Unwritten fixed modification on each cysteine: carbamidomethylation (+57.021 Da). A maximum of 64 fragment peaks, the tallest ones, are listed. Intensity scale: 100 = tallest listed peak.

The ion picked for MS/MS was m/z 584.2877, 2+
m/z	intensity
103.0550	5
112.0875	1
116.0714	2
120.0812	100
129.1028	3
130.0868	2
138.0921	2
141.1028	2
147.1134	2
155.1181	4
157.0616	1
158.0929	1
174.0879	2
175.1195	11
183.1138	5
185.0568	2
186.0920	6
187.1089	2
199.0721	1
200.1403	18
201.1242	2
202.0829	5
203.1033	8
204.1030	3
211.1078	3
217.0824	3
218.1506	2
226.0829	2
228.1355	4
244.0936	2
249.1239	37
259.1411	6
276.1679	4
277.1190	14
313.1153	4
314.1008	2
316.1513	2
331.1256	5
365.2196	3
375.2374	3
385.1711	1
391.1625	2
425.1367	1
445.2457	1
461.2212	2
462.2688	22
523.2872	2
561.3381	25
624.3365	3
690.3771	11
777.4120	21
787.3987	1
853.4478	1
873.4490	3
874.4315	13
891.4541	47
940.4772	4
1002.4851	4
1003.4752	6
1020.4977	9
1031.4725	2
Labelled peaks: {"y_1 +R": 175.1195, "y_2 +T": 276.1679, "y_3 +V": 375.2374, "y_4 +S": 462.2688, "y_5 +V": 561.3381, "y_6 +E": 690.3771, "y_7 +S": 777.4120, "y_8 +N": 891.4541, "y_9 +E": 1020.4977, "b_2 +FE": 277.1190, "b_3 +N": 391.1625, "y_1-NH3": 158.0929, "y_2-NH3": 259.1411, "y_4-NH3": 445.2457, "y_8-H2O": 873.4490, "y_8-NH3": 874.4315, "y_9-H2O": 1002.4851, "y_9-NH3": 1003.4752, "a_2": 249.1239, "internal-NS-CO": 174.0879, "internal-VT-H2O": 183.1138, "internal-VS": 187.1089, "internal-SE-H2O": 199.0721, "internal-VT": 201.1242, "internal-NS": 202.0829, "internal-SE": 217.0824, "internal-EN-H2O": 226.0829, "internal-EN": 244.0936, "internal-ENS-H2O": 313.1153, "internal-SEV": 316.1513, "internal-ENS": 331.1256, "immonium R-NH3": 112.0875, "immonium F": 120.0812}
Suggested sequence: FENSEVSVTR
ID confidence: 99%
Other candidates: none found
Elemental formula: C49H78N14O19
Monoisotopic mass: 1166.5568 Da
Mass error: +3.5 ppm
Explained intensity: 81%
Protein match: Large ribosomal subunit protein uL6 (rplF, A0AA87NUQ8)
Location: 45-54
Order not fixed by the main ion series: none
Another precursor seems to contribute: NLSTQTGTFAK [z=2] - y_1 147.1134, y_2 218.1506, b_2 228.1355, y_3 365.2196, y_5 523.2872, y_6 624.3365, y_8 853.4478, y_9 940.4772

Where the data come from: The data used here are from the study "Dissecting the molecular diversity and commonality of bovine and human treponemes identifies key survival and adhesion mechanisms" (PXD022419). The enzyme used for digestion was trypsin. The experiment used Q Exactive as its mass spectrometer.